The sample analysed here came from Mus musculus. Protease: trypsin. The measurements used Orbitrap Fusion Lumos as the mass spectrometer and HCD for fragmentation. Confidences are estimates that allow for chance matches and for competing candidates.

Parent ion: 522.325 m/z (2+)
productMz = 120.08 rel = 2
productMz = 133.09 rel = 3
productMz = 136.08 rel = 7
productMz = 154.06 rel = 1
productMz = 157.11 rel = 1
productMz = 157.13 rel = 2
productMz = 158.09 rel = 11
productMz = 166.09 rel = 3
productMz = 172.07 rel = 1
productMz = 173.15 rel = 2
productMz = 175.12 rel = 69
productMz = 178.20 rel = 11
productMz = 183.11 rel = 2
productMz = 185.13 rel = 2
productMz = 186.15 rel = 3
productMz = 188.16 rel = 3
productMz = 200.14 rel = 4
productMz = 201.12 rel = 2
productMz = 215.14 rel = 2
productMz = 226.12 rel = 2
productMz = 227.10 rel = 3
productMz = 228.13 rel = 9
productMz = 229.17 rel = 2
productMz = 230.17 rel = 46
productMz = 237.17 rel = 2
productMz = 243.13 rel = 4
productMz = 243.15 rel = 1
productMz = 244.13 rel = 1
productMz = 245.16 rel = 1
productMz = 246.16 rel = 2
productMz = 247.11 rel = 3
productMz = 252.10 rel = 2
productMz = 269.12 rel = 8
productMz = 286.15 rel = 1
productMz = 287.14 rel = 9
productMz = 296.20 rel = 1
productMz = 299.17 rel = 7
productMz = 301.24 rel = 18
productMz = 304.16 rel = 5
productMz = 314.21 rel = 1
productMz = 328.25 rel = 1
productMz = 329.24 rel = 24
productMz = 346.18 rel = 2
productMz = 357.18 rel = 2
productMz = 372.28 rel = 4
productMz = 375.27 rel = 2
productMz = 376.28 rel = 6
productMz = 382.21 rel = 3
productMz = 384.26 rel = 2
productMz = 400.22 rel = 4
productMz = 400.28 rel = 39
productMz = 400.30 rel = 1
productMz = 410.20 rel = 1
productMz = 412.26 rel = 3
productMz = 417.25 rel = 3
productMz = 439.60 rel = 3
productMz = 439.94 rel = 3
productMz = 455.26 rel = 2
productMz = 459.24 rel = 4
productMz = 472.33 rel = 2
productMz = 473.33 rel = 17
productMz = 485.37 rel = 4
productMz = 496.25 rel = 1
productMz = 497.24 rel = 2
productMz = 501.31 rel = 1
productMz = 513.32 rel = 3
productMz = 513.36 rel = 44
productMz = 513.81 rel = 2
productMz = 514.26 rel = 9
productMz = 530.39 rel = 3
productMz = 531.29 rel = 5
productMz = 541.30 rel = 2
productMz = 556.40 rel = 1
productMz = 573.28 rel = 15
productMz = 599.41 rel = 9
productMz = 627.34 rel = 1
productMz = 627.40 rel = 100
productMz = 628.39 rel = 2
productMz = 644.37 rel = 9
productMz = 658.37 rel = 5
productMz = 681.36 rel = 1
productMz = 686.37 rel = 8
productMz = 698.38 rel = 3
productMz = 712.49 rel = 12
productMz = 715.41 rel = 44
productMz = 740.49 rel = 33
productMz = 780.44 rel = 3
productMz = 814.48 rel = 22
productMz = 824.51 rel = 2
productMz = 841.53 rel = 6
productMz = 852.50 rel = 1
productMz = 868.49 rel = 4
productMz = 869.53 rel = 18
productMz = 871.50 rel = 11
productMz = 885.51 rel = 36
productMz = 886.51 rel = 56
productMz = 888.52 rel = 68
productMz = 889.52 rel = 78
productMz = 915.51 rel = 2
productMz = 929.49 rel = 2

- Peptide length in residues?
  It contains 7 residues.

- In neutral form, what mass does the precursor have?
  From (m/z − 1.00728) × 2 we get 1042.635 Da.

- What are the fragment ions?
  157.11: y1-H2O; 157.13: int AL-CO; 158.09: y1-NH3; 175.12: y1; 185.13: int AL; 200.14: int LN-CO; 215.14: int LE-CO; 228.13: int LN; 230.17: whole tag; 243.13: int LE; 286.15: y2-H2O; 287.14: y2-NH3; 299.17: int ALN; 301.24: a1; 304.16: y2; 329.24: b1; 357.18: int NLE; 372.28: a2; 400.22: y3-NH3; 400.28: b2; 412.26: int ALNL; 417.25: y3; 485.37: a3; 513.32: precursor-H2O(2+); 513.36: b3; 513.81: precursor-NH3(2+); 514.26: y4-NH3; 531.29: y4; 599.41: a4; 627.34: y5-NH3; 627.40: b4; 644.37: y5; 698.38: y6-NH3; 712.49: a5; 715.41: y6; 740.49: b5; 841.53: a6; 852.50: b6-NH3; 869.53: b6

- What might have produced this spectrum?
  (tmt)-VALNLER
Estimated confidence: 99%

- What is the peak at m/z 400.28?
  The ion observed at m/z 400.28 is b2. It represents the first 2 residues (VA), charge 1+.

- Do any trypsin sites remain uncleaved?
  Zero missed sites.

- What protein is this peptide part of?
  SPRY domain-containing protein 4 (Spryd4, Q91WK1), residues 64 to 70.

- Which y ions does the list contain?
  y1, y2, y3, y4, y5 and y6.